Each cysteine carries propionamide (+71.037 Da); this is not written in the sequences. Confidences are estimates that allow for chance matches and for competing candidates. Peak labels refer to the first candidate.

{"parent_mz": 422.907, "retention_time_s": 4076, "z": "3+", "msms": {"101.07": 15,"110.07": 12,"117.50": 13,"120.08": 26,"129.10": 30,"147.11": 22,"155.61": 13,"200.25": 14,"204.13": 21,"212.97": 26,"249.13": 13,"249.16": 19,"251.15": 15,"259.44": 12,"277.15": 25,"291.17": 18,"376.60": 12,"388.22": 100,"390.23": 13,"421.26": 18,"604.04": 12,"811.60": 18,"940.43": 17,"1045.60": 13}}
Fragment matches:
388.22 → y4
129.10 → y1-H2O
120.08 → imm(F)
277.15 → b2
147.11 → y1
204.13 → y2
249.16 → a2
291.17 → y3
251.15 → y5++
101.07 → imm(Q)
Best hit: IYFTQLLPSGK
P(correct): 99%
Elemental formula: C61H95N13O16 | Share of listed intensity explained: 58% | Backbone bonds with an ion: 6 of 10 | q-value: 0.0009 | From protein: Low-density lipoprotein receptor-related protein 2 (LRP2, F1N6H1) | Location: 2429-2439 | Neutral mass: 1265.699 Da | Order taken from the database: I1-Y2, F3-L6

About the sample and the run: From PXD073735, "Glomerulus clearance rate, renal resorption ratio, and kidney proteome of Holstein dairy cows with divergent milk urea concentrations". Organism of origin: Bos taurus. Proteins were subjected to digestion with trypsin. The spectra were recorded on Q Exactive HF.